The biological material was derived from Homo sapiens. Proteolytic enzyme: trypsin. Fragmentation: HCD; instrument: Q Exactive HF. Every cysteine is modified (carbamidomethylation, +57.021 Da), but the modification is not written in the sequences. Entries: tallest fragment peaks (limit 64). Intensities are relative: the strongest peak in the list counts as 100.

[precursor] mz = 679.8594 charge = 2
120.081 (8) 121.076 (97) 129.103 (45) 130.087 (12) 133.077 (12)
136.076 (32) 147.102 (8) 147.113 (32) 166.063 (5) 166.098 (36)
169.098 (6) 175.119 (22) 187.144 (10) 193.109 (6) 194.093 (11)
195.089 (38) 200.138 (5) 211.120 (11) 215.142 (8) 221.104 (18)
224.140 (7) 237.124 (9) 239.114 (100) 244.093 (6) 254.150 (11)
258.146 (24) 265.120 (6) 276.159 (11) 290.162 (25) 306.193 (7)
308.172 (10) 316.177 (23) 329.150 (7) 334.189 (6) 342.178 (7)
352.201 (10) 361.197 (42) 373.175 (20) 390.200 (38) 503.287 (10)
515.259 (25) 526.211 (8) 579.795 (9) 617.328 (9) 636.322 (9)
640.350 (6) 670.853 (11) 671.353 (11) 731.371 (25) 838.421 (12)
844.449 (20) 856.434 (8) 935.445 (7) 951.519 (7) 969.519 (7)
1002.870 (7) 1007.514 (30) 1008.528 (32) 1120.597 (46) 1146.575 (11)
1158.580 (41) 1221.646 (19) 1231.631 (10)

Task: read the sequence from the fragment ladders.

At charge 2+, a precursor m/z of 679.8594 gives a neutral mass of 1357.704 Da.

From the C-terminus, the y series, with water plus one proton (19.018) as its origin:
y1 147.113: +128.095 = K
y2 276.159: +129.046 = E
y3 390.200: +114.041 = N
y4 503.287: +113.087 = L/I
y5 617.328: +114.041 = N
y6 731.371: +114.043 = N
y7 844.449: +113.078 = L/I
y8 1007.514: +163.065 = Y
y9 1120.597: +113.083 = L/I
y10 1221.646: +101.049 = T
Taking the last y ion from MH+ leaves 137.07 = H

The b-ion series, read from the N-terminus, with a start of 1.007 (one proton):
b2 239.114: +238.107 = a gap that could be H + T
b3 352.201: +113.087 = L/I
b4 515.259: +163.058 = Y
b 856.434: +341.175 = residues left unassigned
b 969.519: +113.085 = L/I
Delta (MH+ - H2O - last b): 371.18 = residues left unassigned

For the matched peptide, HTIYINNLNEK, the calculated mass is 1357.699 Da. The steps do not tell L from I, so the letters chosen there are not shown by the ladders.

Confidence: 0.99
Peak assignments:
129.103 → y1-H2O
130.087 → y1-NH3
136.076 → imm. Y
147.113 → y1
187.144 → TI-CO internal
211.120 → a2
215.142 → TI internal
221.104 → b2-H2O
239.114 → b2
244.093 → NE internal
258.146 → y2-H2O
276.159 → y2
334.189 → b3-H2O
342.178 → INN internal
352.201 → b3
373.175 → y3-NH3
390.200 → y3
503.287 → y4
515.259 → b4
617.328 → y5
670.853 → p-H2O²⁺
671.353 → p-NH3²⁺
731.371 → y6
838.421 → b7-H2O
844.449 → y7
856.434 → b7
951.519 → b8-H2O
969.519 → b8
1007.514 → y8
1120.597 → y9
1221.646 → y10